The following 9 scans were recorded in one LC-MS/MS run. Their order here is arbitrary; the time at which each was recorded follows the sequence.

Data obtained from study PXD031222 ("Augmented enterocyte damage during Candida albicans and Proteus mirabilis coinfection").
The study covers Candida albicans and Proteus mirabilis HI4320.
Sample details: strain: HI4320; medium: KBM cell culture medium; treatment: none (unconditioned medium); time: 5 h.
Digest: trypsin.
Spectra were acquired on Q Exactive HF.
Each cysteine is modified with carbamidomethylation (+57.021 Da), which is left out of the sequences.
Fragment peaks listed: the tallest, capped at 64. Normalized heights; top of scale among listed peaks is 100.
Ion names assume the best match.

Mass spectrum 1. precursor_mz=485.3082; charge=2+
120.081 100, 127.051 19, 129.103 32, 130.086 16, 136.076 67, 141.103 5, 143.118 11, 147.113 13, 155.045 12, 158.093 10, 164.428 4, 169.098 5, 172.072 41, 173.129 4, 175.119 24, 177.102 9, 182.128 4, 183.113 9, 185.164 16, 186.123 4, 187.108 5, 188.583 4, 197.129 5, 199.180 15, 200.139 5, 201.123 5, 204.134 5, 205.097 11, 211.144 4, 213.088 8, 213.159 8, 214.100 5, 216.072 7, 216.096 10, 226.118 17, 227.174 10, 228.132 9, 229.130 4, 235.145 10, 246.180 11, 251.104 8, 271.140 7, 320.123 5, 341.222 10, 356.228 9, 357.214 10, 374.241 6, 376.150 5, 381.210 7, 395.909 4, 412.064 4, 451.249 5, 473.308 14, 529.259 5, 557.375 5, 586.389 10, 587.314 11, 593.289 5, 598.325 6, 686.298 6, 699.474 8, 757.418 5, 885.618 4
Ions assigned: 147.113 y1 +K, 246.180 y2 +V, 374.241 y3 +Q, 473.308 y4 +V, 586.389 y5 +I, 699.474 y6 +L, 172.072 b2 +GN, 271.140 b3 +V, 129.103 y1-H2O, 130.086 y1-NH3, 356.228 y3-H2O, 357.214 y3-NH3, 155.045 b2-NH3
Possible sequences: {"GNVLIVQVK": 0.99}
Recorded at 55.0 min

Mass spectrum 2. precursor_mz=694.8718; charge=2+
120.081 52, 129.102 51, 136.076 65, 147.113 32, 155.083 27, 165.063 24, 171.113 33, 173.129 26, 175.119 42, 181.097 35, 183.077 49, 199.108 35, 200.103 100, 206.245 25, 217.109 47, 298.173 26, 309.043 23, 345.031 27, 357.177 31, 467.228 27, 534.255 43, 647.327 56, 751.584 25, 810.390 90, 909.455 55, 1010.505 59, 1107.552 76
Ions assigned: 175.119 y1 +R, 647.327 y5, 810.390 y6 +Y, 909.455 y7 +V, 1010.505 y8 +T, 1107.552 y9 +P, 171.113 PT-CO internal, 181.097 PT-H2O internal, 199.108 PT internal, 200.103 QA internal, 298.173 PTV internal, 136.076 Imm-Y
Possible sequences: {"IAPPTVYLCQAR": 0.99}
Recorded at 77.3 min

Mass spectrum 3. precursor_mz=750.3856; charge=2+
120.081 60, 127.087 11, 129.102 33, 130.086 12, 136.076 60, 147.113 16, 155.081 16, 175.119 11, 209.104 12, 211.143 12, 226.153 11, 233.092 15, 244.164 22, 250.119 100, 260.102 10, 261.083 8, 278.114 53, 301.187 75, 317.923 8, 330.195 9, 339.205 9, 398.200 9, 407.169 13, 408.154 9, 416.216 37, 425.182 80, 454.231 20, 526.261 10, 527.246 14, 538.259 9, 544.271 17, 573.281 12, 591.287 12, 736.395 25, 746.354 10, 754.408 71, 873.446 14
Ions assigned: 147.113 y1 +K, 244.164 y2 +P, 301.187 y3 +G, 416.216 y4 +N[+0.9840], 544.271 y5 +Q, 754.408 y7 +PL, 278.114 b2 +NY, 425.182 b3 +F, 538.259 b4 +L, 746.354 b6 +AH, 129.102 y1-H2O, 130.086 y1-NH3, 226.153 y2-H2O, 398.200 y4-H2O, 527.246 y5-NH3, 260.102 b2-H2O, 261.083 b2-NH3, 407.169 b3-H2O, 408.154 b3-NH3, 591.287 b5-H2O, 250.119 a2, 127.087 GP-CO internal, 155.081 GP internal, 209.104 AH internal, 211.143 PL internal, 454.231 PLQN[+0.9840] internal, 120.081 Imm-F, 136.076 Imm-Y
Possible sequences: {"NYFLAHPLQN[+0.9840]GPK": 0.99}
Recorded at 61.0 min

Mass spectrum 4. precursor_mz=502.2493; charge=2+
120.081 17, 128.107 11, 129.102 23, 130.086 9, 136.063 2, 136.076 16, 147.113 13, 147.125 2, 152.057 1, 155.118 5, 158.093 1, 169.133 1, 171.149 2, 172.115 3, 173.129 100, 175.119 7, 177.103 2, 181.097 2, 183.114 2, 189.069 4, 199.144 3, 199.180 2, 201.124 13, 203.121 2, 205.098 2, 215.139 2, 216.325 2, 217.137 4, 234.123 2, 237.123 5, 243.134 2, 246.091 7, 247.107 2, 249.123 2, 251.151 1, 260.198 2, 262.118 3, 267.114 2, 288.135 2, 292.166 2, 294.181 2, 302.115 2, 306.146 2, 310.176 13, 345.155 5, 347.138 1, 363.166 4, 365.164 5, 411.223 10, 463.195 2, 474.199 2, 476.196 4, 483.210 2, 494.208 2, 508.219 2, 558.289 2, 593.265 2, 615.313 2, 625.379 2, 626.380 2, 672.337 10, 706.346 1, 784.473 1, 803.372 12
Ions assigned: 147.113 y1 +K, 310.176 y2 +Y, 411.223 y3 +T, 558.289 y4 +F, 615.313 y5 +G, 672.337 y6 +G, 803.372 y7 +M, 201.124 b2 +TV, 593.265 b6, 129.102 y1-H2O, 130.086 y1-NH3, 292.166 y2-H2O, 183.114 b2-H2O, 173.129 a2, 177.103 GF-CO internal, 189.069 MG internal, 205.098 GF internal, 246.091 MGG internal, 249.123 FT internal, 262.118 GGF internal, 288.135 VMG internal, 306.146 GFT internal, 363.166 GGFT internal, 120.081 Imm-F, 136.076 Imm-Y
Possible sequences: {"TVMGGFTYK": 0.99}
Recorded at 51.1 min

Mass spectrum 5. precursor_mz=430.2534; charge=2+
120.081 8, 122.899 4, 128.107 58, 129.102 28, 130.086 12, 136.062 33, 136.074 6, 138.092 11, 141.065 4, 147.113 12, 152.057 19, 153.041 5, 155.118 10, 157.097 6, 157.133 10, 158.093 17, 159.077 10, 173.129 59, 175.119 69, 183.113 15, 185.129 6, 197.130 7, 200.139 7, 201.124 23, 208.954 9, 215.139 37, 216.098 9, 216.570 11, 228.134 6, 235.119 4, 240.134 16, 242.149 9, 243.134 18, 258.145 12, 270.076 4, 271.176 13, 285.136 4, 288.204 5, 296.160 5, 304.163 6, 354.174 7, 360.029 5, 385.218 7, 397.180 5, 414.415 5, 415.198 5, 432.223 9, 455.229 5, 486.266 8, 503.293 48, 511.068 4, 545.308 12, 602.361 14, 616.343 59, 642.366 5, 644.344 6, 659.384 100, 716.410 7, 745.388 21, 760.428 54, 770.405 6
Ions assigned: 175.119 y1 +R, 288.204 y2 +I, 503.293 y4 +TN, 602.361 y5 +V, 659.384 y6 +G, 760.428 y7 +T, 201.124 b2 +VT, 258.145 b3 +G, 158.093 y1-NH3, 271.176 y2-NH3, 385.218 y3-NH3, 486.266 y4-NH3, 183.113 b2-H2O, 240.134 b3-H2O, 173.129 a2, 129.102 GV-CO internal, 141.065 TG-H2O internal, 157.097 GV internal, 159.077 TG internal, 200.139 NI-CO internal, 216.098 TN internal, 228.134 NI internal
Possible sequences: {"VTGVTNIR": 0.99}
Recorded at 24.0 min

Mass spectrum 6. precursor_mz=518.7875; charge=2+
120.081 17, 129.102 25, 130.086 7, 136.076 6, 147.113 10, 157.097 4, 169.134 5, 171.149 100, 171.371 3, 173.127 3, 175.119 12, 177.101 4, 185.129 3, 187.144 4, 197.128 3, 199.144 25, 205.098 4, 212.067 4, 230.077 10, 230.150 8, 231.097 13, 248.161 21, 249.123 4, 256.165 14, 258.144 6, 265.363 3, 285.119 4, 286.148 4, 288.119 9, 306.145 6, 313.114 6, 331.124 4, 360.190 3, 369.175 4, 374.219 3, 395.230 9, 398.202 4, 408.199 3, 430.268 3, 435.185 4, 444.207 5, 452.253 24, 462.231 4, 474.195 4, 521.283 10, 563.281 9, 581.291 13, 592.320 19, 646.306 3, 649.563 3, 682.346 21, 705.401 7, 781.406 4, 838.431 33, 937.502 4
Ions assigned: 147.113 y1 +K, 248.161 y2 +T, 395.230 y3 +F, 452.253 y4 +G, 581.291 y5 +E, 682.346 y6 +T, 781.406 y7 +V, 838.431 y8 +G, 937.502 y9 +V, 199.144 b2 +VV, 256.165 b3 +G, 129.102 y1-H2O, 130.086 y1-NH3, 230.150 y2-H2O, 563.281 y5-H2O, 171.149 a2, 157.097 VG internal, 177.101 GF-CO internal, 205.098 GF internal, 231.097 TE internal, 249.123 FT internal, 258.144 GVT internal, 288.119 TEG internal, 306.145 GFT internal, 435.185 TEGF internal, 120.081 Imm-F
Possible sequences: {"VVGVTEGFTK": 0.99}
Recorded at 40.8 min

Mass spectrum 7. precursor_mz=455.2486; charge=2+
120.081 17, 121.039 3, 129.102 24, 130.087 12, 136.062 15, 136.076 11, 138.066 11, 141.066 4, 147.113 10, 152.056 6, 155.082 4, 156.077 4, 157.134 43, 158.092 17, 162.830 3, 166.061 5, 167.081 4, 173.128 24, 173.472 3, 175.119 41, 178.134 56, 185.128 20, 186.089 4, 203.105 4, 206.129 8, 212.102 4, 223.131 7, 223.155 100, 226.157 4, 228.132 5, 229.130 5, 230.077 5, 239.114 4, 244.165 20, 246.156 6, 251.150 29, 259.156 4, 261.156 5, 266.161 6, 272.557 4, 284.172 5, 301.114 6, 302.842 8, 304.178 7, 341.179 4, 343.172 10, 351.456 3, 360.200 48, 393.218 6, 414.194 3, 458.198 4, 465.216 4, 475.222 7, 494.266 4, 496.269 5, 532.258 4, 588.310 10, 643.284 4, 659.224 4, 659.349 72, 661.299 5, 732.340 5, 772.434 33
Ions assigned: 175.119 y1 +R, 246.156 y2 +A, 360.200 y3 +N, 475.222 y4 +D, 588.310 y5 +L, 659.349 y6 +A, 772.434 y7 +I, 251.150 b2 +HI, 158.092 y1-NH3, 229.130 y2-NH3, 343.172 y3-NH3, 458.198 y4-NH3, 304.178 b3-H2O, 223.155 a2, 157.134 IA-CO internal, 185.128 IA internal, 186.089 NA internal, 230.077 DN internal, 301.114 DNA internal
Possible sequences: {"HIALDNAR": 0.99}
Recorded at 19.0 min

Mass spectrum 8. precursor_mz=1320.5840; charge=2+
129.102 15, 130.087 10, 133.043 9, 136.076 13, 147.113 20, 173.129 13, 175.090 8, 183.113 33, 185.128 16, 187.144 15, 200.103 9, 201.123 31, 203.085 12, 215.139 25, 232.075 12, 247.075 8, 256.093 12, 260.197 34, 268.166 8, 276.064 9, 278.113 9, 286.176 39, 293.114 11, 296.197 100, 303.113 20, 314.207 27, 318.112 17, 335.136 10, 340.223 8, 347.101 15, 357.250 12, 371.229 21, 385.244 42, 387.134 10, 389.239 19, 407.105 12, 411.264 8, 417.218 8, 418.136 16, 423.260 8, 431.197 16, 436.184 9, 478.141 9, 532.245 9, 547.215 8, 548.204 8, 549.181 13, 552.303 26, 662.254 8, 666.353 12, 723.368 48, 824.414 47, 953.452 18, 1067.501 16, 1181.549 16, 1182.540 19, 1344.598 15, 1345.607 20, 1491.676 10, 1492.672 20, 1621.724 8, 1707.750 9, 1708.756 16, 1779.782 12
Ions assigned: 147.113 y1 +K, 260.197 y2 +L, 389.239 y3 +E, 552.303 y4 +Y, 666.353 y5 +N, 723.368 y6 +G, 824.414 y7 +T, 953.452 y8 +E, 1067.501 y9 +N, 1181.549 y10 +N, 1344.598 y11 +Y, 1491.676 y12 +F, 1707.750 y14 +SE, 201.123 b2 +VT, 314.207 b3 +L, 385.244 b4 +A, 129.102 y1-H2O, 130.087 y1-NH3, 371.229 y3-H2O, 183.113 b2-H2O, 296.197 b3-H2O, 173.129 a2, 357.250 a4, 175.090 AM-CO internal, 185.128 LA internal, 187.144 TL-CO internal, 203.085 AM internal, 215.139 TL internal, 232.075 CA internal, 247.075 MD internal, 268.166 TLA-H2O internal, 276.064 DC internal, 278.113 YN internal, 286.176 TLA internal, 293.114 YE internal, 303.113 CAA internal, 318.112 AMD internal, 335.136 GNY internal, 347.101 DCA internal, 407.105 MDC internal, 417.218 TLAM internal, 418.136 DCAA internal, 431.197 LAMD internal, 436.184 TGNY internal, 478.141 AMDC internal, 133.043 Imm-C(cam), 136.076 Imm-Y, 1345.607 y11 13C, 1708.756 y14 13C
Possible sequences: {"VTLAMDCAASEFYNNETGNYELK": 0.99}
Recorded at 141.6 min

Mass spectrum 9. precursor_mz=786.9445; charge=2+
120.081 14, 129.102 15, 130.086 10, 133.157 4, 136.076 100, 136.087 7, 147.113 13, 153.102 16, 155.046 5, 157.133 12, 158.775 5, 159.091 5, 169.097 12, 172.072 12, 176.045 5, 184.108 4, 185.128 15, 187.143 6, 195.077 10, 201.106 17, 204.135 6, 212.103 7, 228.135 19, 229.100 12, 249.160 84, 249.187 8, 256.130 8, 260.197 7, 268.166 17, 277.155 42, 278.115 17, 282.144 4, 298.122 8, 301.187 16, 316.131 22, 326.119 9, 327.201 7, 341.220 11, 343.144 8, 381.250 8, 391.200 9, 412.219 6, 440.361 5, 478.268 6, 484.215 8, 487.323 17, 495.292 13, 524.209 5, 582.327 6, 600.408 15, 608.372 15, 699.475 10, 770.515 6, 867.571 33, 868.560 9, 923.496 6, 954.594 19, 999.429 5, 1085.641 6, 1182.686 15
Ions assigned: 147.113 y1 +K, 260.197 y2 +I, 487.323 y4 +NL, 600.408 y5 +L, 699.475 y6 +V, 770.515 y7 +A, 867.571 y8 +P, 954.594 y9 +S, 1085.641 y10 +M, 1182.686 y11 +P, 277.155 b2 +LY, 391.200 b3 +N, 129.102 y1-H2O, 130.086 y1-NH3, 249.160 a2, 169.097 PA internal, 184.108 NP-CO internal, 201.106 PM-CO internal, 212.103 NP internal, 228.135 LN internal, 229.100 PM internal, 256.130 SPA internal, 268.166 PAV internal, 278.115 YN internal, 298.122 PMS-H2O internal, 316.131 PMS internal, 327.201 VLN internal, 341.220 LNL internal, 343.144 NPM internal, 381.250 PAVL internal, 495.292 PAVLN internal, 136.076 Imm-Y
Possible sequences: {"LYNPMSPAVLNLIK": 0.99}
Recorded at 153.0 min